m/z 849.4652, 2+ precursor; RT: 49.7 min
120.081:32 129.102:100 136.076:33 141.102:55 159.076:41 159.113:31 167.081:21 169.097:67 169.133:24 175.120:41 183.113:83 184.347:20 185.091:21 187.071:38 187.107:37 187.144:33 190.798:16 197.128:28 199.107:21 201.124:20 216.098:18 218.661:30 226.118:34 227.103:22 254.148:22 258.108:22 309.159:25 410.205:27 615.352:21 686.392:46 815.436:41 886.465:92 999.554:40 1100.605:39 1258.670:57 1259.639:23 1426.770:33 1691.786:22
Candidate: VTAPAGTTLAEANNVLR 99%
Mods: none
Share of listed intensity explained: 41%
Bond coverage: 10 of 16
Neutral mass: 1696.916 Da
Termini: one end was not made by the enzyme
Order taken from the database: V1-T2, P4-A5, G6-T7, N13-L16
Assignments: 886.465 [y8], 183.113 [b2-H2O], 1258.670 [y12], 686.392 [y6], 175.120 [y1], 815.436 [y7], 999.554 [y9], 1100.605 [y10], 226.118 [internal PAG], 1426.770 [y14], 254.148 [b3-H2O], 615.352 [y5], 201.124 [b2]

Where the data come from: Proteolytic enzyme: trypsin. Which instrument? Q Exactive HF.